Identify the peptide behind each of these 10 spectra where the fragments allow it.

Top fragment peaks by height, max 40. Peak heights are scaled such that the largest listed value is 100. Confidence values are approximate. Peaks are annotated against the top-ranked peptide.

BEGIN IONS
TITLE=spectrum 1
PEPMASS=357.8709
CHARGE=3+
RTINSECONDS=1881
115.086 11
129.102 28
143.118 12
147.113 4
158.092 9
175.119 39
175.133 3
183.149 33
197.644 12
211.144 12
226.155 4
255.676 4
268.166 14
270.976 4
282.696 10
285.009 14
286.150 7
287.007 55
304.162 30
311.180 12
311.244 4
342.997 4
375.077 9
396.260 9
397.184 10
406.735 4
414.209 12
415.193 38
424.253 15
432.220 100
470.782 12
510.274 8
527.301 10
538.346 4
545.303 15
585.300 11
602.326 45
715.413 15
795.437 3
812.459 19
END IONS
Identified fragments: y1 175.119, y2 304.162, y3 432.220, y4 545.303, y5 602.326, y6 715.413, y7 812.459, y7++ 406.735, y8++ 470.782, b5 527.301, y1-NH3 158.092, y2-H2O 286.150, y3-H2O 414.209, y3-NH3 415.193, y5-NH3 585.300, y7-NH3 795.437, b5-NH3 510.274, PI-CO internal 183.149, PI internal 211.144, KP internal 226.155, PIG internal 268.166, KPIG internal 396.260
Rank 1: MKPIGLQER 0.99
Elemental formula: C46H82N14O13S

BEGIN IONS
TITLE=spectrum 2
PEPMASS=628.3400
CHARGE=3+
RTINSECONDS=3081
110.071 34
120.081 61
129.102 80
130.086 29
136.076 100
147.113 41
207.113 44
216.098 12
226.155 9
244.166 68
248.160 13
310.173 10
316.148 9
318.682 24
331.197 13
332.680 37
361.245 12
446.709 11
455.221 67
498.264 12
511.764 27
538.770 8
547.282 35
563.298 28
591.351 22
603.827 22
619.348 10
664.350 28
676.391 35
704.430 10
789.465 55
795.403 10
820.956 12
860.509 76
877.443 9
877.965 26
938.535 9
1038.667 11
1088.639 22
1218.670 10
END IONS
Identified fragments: y1 147.113, y2 248.160, y3 361.245, y5 563.298, y6 676.391, y7 789.465, y8 860.509, y11 1218.670, b7 664.350, b7++ 332.680, b9++ 455.221, b10++ 511.764, b11++ 547.282, b12++ 603.827, y1-H2O 129.102, y1-NH3 130.086, b9-NH3++ 446.709, b11-NH3++ 538.770, LSD internal 316.148, imm. H 110.071
Rank 1: KNGGLGHMNIALLSDLTK at M+1 0.90
Elemental formula: C81H140N24O25S

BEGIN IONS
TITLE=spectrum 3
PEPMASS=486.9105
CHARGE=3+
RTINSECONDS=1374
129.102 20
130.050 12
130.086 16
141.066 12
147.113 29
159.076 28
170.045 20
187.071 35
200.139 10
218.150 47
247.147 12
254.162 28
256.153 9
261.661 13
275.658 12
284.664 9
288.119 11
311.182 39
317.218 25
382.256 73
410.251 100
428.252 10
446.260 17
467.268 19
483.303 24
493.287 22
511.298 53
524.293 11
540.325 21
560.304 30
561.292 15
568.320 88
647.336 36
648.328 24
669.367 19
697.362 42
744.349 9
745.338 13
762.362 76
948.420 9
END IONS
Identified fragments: y1 147.113, y2 218.150, y3 317.218, y4 446.260, y5 561.292, y7 762.362, y9 948.420, b2 254.162, b3 311.182, b4 410.251, b5 511.298, b5++ 256.153, b6 568.320, b6++ 284.664, b7 697.362, y1-H2O 129.102, y1-NH3 130.086, y2-H2O 200.139, y4-H2O 428.252, y7-H2O 744.349, y7-NH3 745.338, b5-H2O 493.287, b5-H2O++ 247.147, b6-H2O++ 275.658, a4 382.256, a5 483.303, a6 540.325, a7 669.367, TG-H2O internal 141.066, TG internal 159.076, GE internal 187.071, TGE internal 288.119
Rank 1: RPGVTGENSN(deam)EVAK 0.55 or RPGVTGEN(deam)SNEVAK 0.45
These differ only in where the modification sits.

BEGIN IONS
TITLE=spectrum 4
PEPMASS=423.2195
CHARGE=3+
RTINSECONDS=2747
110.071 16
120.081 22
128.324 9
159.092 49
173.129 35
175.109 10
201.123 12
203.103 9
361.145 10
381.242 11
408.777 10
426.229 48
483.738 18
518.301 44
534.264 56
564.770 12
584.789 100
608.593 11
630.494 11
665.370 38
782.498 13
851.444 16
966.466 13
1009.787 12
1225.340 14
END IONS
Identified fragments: y4 518.301, y5 665.370, y6 851.444, y6++ 426.229, y7 966.466, y7++ 483.738, y8++ 534.264, y9++ 584.789, b2 201.123, a2 173.129, TT internal 203.103, imm. F 120.081, imm. W 159.092
Rank 1: VTTDWFSQRK 0.99
Elemental formula: C57H86N16O17

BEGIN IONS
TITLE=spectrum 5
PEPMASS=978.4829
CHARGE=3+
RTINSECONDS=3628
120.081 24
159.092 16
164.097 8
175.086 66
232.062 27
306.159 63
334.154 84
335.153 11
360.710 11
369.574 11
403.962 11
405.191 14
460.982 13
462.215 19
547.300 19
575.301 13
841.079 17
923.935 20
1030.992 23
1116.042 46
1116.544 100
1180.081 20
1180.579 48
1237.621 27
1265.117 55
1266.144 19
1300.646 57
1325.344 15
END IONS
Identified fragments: y14++ 923.935, y16++ 1030.992, y18++ 1116.042, y19++ 1180.081, y21++ 1265.117, y22++ 1300.646, b2 334.154, b3 405.191, b4 462.215, b5 575.301, a2 306.159, a5 547.300, imm. F 120.081, imm. W 159.092, y18++ iso1 1116.544, y19++ iso1 1180.579
Rank 1: FWAGLQGLTIYFYNSNRDFQHVEK 0.90
Elemental formula: C138H193N35O37

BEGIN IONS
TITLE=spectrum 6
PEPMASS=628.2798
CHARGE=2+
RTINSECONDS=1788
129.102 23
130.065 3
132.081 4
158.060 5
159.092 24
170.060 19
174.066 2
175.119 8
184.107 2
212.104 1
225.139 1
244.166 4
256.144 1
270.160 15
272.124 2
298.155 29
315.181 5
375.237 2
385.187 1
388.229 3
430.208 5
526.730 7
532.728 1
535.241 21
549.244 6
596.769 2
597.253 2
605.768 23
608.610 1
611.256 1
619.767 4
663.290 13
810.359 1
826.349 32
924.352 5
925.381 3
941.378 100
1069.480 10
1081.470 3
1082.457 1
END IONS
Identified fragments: y1 175.119, y4 549.244, y5 663.290, y6 826.349, y7 941.378, y8 1069.480, y8++ 535.241, b2 315.181, b3 430.208, y7-NH3 924.352, y8-NH3++ 526.730, b2-NH3 298.155, parent-NH3++ 619.767, imm. W 159.092
Rank 1: WKDYNC(cam)N(deam)VR 0.50 or WKDYN(deam)C(cam)NVR 0.45
These differ only in where the modification sits.

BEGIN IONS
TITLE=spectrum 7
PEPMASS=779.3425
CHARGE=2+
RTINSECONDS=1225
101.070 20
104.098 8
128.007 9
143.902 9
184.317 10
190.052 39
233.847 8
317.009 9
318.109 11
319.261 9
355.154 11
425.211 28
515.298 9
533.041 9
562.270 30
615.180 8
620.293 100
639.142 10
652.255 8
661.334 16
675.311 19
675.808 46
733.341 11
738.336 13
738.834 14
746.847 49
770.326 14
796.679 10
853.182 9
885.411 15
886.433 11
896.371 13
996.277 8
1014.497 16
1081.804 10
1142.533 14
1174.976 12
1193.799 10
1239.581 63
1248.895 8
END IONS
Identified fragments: y3 425.211, y4 562.270, y5 661.334, y9 1142.533, y10 1239.581, y10++ 620.293, y11-H2O++ 675.311, y11-NH3++ 675.808, imm. Q 101.070
Rank 1: (carb)-M(ox)QPQESHVHYSR 0.90
Elemental formula: C64H96N22O22S

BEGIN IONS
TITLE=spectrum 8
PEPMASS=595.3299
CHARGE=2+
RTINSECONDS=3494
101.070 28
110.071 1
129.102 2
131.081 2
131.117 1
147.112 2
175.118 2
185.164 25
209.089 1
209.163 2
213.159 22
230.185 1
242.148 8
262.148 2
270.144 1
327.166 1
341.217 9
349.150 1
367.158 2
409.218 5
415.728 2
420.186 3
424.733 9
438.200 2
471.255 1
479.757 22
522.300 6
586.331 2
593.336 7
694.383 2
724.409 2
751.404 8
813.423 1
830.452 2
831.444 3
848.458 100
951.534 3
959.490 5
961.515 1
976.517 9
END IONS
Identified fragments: y1 175.118, y2 262.148, y3 409.218, y4 522.300, y5 593.336, y6 694.383, y7 751.404, y8 848.458, y8++ 424.733, y9 976.517, b2 213.159, b3 341.217, y8-H2O 830.452, y8-H2O++ 415.728, y9-NH3 959.490, y9-H2O++ 479.757, a2 185.164, LQ internal 242.148, PGTA internal 327.166, imm. Q 101.070
Rank 1: VLQPGTALFSR at M+1 0.90
Elemental formula: C54H89N15O15

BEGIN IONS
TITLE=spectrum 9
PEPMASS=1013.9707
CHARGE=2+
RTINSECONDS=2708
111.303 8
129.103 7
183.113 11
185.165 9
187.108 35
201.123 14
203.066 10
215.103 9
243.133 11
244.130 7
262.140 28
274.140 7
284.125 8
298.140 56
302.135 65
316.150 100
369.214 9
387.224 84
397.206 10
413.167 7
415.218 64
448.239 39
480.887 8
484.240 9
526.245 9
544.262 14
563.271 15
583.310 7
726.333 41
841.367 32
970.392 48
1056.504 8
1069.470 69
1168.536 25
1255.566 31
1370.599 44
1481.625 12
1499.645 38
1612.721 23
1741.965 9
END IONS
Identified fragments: y2 262.140, y4 448.239, y5 563.271, y6 726.333, y7 841.367, y8 970.392, y9 1069.470, y10 1168.536, y11 1255.566, y12 1370.599, y13 1499.645, y14 1612.721, b2 201.123, b3 316.150, b4 415.218, y1-H2O 129.103, y2-H2O 244.130, y13-H2O 1481.625, b2-H2O 183.113, b3-H2O 298.140, b4-H2O 397.206, a4 387.224, SV internal 187.108, SD internal 203.066, DV internal 215.103, IE internal 243.133, SDV-H2O internal 284.125, SDV internal 302.135
Rank 1: ISDVIEDSVVEDYN(deam)SVDK 0.99
Elemental formula: C86H135N19O37

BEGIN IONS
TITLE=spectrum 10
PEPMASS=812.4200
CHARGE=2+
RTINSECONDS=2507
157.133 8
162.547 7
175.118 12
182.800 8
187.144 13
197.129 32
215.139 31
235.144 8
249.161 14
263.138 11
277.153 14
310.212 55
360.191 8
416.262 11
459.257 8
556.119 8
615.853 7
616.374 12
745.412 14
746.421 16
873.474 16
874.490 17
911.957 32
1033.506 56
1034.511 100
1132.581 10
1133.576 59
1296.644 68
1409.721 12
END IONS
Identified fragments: y1 175.118, y3 416.262, y5 616.374, y6 745.412, y8 1034.511, y9 1133.576, y10 1296.644, y11 1409.721, b2 215.139, b2-H2O 197.129, b3-H2O 310.212, a2 187.144, YV-CO internal 235.144, IY-CO internal 249.161, YV internal 263.138, IY internal 277.153
Rank 1: LTIYVC(cam)Q(deam)ESLQLR 0.80 or LTIYVC(cam)QESLQLR at M+1 0.15
Deamidation and a 13C precursor both add about 1 Da.

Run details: Derived from Homo sapiens. The proteins were cleaved with trypsin. Fragmentation: HCD.